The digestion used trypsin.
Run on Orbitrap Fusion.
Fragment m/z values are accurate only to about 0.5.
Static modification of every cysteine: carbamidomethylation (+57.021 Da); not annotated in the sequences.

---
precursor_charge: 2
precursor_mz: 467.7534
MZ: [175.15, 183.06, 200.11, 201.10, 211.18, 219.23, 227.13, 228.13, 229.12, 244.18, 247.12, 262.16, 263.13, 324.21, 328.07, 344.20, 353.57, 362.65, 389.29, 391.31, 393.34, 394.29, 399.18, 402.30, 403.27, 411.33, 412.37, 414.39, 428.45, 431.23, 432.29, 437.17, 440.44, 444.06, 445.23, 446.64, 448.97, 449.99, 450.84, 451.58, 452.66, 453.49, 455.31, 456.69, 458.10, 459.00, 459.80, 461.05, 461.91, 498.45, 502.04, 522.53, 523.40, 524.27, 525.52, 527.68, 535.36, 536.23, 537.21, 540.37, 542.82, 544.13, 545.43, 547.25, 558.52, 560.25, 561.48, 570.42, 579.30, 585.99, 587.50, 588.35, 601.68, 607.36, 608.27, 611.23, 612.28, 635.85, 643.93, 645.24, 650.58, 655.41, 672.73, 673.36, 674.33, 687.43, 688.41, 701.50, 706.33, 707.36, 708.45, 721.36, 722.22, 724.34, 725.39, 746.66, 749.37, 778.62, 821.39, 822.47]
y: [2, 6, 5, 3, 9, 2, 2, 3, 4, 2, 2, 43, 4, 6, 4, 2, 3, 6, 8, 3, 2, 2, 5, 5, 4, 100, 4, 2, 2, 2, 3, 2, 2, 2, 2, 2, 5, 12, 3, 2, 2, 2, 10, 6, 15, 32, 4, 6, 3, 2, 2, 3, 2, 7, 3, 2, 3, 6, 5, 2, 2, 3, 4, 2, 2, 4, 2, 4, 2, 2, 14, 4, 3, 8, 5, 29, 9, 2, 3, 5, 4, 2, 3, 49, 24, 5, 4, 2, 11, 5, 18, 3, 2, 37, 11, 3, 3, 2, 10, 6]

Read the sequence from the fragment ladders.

A neutral mass of 933.492 Da follows from the precursor at m/z 467.7534 with charge 2+.

y ions, from the C-terminus, starting at water plus a proton (19.018):
y1 175.15: +156.13 = R
y2 262.16: +87.01 = S
y4 524.27: +262.11 = possibly D + F, or D + M(+15.99), or M + M, or V + Y (order not shown)
y5 611.23: +86.96 = S
y6 724.34: +113.11 = L/I
y7 821.39: +97.05 = P
The whole peptide (MH+) lies 113.11 above the last y ion, matching L/I

The b ions, taken from the N-terminus, build up from a proton (1.007):
b2 211.18: +210.17 = possibly L/I + P (order not shown)
b3 324.21: +113.03 = L/I
b 673.36: +349.15 = possibly W + Y (order not shown)
Last b ion to MH+ minus water: 243.13 = possibly D + K/Q, or E + N, or G + W, or R + S (order not shown)

Sequence with mass gaps: LPLS[gap 262.11]SR. Read L as L or I.

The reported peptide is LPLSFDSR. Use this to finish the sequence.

Gap 262.11 -> FD (262.095)
The peptide's calculated mass is 933.492 Da.

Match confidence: very high
Explained peaks: {"175.15": "y1", "211.18": "b2", "262.16": "y2", "324.21": "b3", "393.34": "b4-H2O", "411.33": "b4 or y7++", "459.00": "prec-H2O++", "524.27": "y4", "611.23": "y5", "612.28": "y5 isotope", "655.41": "b6-H2O", "673.36": "b6", "674.33": "b6 isotope", "706.33": "y6-H2O", "724.34": "y6", "725.39": "y6 isotope", "821.39": "y7", "822.47": "y7 isotope"}